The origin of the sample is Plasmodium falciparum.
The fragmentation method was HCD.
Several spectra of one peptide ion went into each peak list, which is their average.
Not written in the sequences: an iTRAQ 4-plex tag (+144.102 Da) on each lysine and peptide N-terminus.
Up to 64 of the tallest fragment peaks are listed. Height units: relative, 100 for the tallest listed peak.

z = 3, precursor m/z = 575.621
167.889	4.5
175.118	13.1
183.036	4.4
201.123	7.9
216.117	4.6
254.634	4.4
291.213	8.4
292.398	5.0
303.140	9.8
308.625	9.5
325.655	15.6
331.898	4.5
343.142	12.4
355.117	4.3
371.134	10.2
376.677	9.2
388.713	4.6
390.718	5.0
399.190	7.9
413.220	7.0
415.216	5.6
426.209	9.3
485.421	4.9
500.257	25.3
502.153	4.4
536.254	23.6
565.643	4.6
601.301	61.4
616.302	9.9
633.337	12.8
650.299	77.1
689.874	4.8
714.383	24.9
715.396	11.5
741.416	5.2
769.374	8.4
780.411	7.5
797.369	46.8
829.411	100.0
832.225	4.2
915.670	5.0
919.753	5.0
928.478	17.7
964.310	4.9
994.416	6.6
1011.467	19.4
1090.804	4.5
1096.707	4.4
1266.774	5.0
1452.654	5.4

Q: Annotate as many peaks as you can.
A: 175.12 (y1); 413.22 (y3); 500.26 (y4); 601.30 (y5); 714.38 (y6); 829.41 (y7); 415.22 (y7++); 928.48 (y8); 536.25 (b3); 650.30 (b4); 797.37 (b5); 1011.47 (b7); 769.37 (a5); 715.40 (y6 isotope)

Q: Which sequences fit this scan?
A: YNNNFVDITSTHR (confidence 99%)